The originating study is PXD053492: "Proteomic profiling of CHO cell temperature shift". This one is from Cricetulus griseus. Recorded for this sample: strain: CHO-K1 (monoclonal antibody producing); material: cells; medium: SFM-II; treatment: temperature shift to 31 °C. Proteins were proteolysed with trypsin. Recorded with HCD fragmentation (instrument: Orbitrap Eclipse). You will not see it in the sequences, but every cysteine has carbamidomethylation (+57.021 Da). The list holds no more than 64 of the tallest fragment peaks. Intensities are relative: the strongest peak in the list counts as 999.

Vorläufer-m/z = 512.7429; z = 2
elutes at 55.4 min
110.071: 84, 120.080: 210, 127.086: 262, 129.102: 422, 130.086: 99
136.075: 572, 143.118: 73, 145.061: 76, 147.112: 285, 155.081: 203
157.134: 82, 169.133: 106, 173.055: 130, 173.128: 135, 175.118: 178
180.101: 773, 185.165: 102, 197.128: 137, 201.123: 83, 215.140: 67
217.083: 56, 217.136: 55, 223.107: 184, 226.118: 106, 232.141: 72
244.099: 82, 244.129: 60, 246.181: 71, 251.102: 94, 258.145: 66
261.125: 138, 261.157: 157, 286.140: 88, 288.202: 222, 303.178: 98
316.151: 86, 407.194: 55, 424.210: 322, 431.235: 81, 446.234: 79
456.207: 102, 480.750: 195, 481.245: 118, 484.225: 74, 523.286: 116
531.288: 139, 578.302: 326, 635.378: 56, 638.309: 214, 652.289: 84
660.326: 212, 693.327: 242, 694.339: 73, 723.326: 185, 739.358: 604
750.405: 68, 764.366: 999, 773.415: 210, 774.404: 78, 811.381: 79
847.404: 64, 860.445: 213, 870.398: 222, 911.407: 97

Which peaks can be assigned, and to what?
y1 at 175.118, y2 at 232.141, y3 at 303.178, y4 at 431.235, y5 at 578.302, y6 at 693.327, y7 at 764.366, y8 at 911.407, y8²⁺ at 456.207, b2 at 261.125, y8-CH4SO at 847.404, b2-CH4SO at 197.128, parent-CH4SO²⁺ at 480.750, imm. F at 120.080

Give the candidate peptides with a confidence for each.
LM[Oxidation]ADFQAGR [0.90]
Likely also present: DGLTDVYNK [z=2] - y1 at 147.112, b2 at 173.055, y2 at 261.157, b3 at 286.140, y4 at 523.286, y5 at 638.309, y6 at 739.358